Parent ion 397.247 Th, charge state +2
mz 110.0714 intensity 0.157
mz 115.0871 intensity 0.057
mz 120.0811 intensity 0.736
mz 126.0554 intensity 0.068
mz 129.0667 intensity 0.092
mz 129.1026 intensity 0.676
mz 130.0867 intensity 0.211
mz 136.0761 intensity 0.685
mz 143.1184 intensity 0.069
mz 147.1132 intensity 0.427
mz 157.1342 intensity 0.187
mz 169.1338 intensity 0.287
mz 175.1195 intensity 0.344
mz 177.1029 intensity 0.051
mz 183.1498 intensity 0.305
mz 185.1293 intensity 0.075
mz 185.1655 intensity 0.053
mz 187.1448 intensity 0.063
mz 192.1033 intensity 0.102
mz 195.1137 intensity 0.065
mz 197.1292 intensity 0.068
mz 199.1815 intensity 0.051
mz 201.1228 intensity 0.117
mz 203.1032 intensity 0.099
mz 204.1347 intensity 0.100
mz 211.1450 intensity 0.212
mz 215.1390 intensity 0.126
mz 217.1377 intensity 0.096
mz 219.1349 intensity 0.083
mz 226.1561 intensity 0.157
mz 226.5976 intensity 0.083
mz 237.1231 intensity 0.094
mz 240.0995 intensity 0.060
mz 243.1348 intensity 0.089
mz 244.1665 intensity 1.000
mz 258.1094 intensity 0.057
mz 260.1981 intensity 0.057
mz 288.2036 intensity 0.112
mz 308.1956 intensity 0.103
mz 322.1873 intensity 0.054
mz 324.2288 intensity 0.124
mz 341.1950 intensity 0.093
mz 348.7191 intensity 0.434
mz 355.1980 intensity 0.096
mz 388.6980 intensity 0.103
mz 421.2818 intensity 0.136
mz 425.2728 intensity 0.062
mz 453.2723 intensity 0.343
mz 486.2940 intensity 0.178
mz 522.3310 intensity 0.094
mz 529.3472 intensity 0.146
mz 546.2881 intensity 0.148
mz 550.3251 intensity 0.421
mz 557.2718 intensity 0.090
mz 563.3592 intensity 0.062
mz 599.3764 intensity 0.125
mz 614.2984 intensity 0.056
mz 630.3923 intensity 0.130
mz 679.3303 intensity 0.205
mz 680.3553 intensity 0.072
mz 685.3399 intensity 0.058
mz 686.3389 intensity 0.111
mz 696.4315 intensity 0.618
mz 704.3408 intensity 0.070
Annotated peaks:
- y1, 147.1132
- y2, 244.1665
- y4, 486.2940
- y5, 599.3764
- y6, 696.4315
- y6^2, 348.7191
- b2, 195.1137
- b3, 308.1956
- b4, 421.2818
- b5, 550.3251
- y1-18, 129.1026
- y1-17, 130.0867
- y2-18, 226.1561
- y3-18, 355.1980
- b2-18, 177.1029
- a5, 522.3310
- PIL internal, 324.2288
- PILE internal, 453.2723
Call: PPILEPK, almost certain
Mods: none | Elemental formula: C38H64N8O10 | Intensity explained: 46% | Bonds covered: 6 of 6 | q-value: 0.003 | Residues whose order the peaks leave open: none

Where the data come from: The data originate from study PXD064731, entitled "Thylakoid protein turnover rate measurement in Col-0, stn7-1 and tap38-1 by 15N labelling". Taxon: Arabidopsis thaliana. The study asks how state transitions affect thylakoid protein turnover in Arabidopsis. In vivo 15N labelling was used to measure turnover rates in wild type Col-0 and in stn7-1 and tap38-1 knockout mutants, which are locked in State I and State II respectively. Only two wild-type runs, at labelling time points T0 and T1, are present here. Experimental condition: strain: Col-0; genotype: wild type; treatment: 15N metabolic labelling. The sample was digested using trypsin. Instrument: Orbitrap Exploris 240; fragmentation: HCD.